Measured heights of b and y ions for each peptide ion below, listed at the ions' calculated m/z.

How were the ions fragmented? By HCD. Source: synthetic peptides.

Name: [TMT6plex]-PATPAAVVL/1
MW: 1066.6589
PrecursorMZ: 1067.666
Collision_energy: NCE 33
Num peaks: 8
231.170 1 y2
398.260 42 b2
499.308 100 b3
569.366 5 y6
667.398 30 b5
738.435 57 b6
837.503 64 b7
936.572 33 b8

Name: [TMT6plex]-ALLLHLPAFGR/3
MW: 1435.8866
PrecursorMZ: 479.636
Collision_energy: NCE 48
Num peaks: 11
175.119 17 y1
232.140 5 y2
274.153 2 y5^2
301.207 44 b1
379.209 8 y3
414.291 98 b2
450.246 12 y4
527.375 100 b3
547.299 38 y5
640.460 27 b4
660.383 3 y6

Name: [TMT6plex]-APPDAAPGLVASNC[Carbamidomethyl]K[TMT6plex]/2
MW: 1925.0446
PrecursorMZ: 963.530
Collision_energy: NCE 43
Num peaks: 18
301.207 100 b1
376.276 44 y1
398.260 15 b2
536.306 34 y2
587.826 2 y9^2
610.340 41 b4
650.349 21 y3
681.377 15 b5
737.381 37 y4
752.414 10 b6
808.418 37 y5
906.488 3 b8
907.487 15 y6
1019.572 3 b9
1020.571 6 y7
1077.592 6 y8
1174.645 27 y9
1245.682 2 y10

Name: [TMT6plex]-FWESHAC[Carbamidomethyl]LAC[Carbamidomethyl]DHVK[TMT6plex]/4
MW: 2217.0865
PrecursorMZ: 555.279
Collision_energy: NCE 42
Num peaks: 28
306.705 14 y3^2
364.219 3 y4^2
376.276 100 y1
377.239 28 b1
444.234 7 y5^2
458.729 26 b5^2
475.344 57 y2
479.753 10 y6^2
480.574 1 y10^3
494.248 18 b6^2
536.295 5 y7^2
563.318 21 b2
574.263 24 b7^2
612.403 20 y3
616.310 5 y8^2
630.805 4 b8^2
651.828 6 y9^2
666.324 3 b9^2
692.361 40 b3
727.430 6 y4
779.393 36 b4
803.853 2 b11^2
887.461 5 y5
916.451 3 b5
958.498 6 y6
987.489 2 b6
1071.582 2 y7
1147.519 1 b7